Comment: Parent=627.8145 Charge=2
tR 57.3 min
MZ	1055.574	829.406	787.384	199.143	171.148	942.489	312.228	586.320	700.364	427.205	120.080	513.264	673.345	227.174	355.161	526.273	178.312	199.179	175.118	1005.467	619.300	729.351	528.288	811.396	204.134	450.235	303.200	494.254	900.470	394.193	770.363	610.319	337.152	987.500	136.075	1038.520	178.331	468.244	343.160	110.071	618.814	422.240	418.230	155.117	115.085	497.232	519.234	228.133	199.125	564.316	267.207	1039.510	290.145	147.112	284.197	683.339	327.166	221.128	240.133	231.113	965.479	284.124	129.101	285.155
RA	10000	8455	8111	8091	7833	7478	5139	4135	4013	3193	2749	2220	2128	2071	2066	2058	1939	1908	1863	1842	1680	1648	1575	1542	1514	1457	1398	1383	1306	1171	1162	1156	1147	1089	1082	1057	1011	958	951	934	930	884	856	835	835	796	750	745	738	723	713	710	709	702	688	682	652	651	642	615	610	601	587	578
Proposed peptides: {"(pyro)-QGVSINFVHDR": "confident, 99%"}
Calculated monoisotopic mass: 1253.6153 Da | Error: -0.7 ppm | Order not fixed by the main ion series: Q1-V3
Peak labels: 175.118 = y1, 290.145 = y2, 427.205 = y3, 526.273 = y4, 673.345 = y5, 787.384 = y6, 394.193 = y6^2, 900.470 = y7, 987.500 = y8, 494.254 = y8^2, 355.161 = b4, 468.244 = b5, 729.351 = b7, 965.479 = b9, 770.363 = y6-NH3, 337.152 = b4-H2O, 450.235 = b5-H2O, 811.396 = b8-NH3, 240.133 = a3, 327.166 = a4, 618.814 = prec-H2O^2, 619.300 = prec-NH3^2, 110.071 = immonium H, 120.080 = immonium F

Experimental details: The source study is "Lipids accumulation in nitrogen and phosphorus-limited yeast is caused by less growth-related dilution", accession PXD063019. Organisms in this study: Yarrowia lipolytica and Rhodotorula toruloides. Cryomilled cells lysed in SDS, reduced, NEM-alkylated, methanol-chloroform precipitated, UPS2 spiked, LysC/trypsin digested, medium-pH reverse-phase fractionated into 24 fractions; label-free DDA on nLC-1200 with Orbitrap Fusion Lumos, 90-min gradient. Conditions of this sample: strain: IFO0880; material: cells; method: label-free data-dependent acquisition, Orbitrap Fusion Lumos. The peptides result from digestion with trypsin. The data were collected using HCD fragmentation.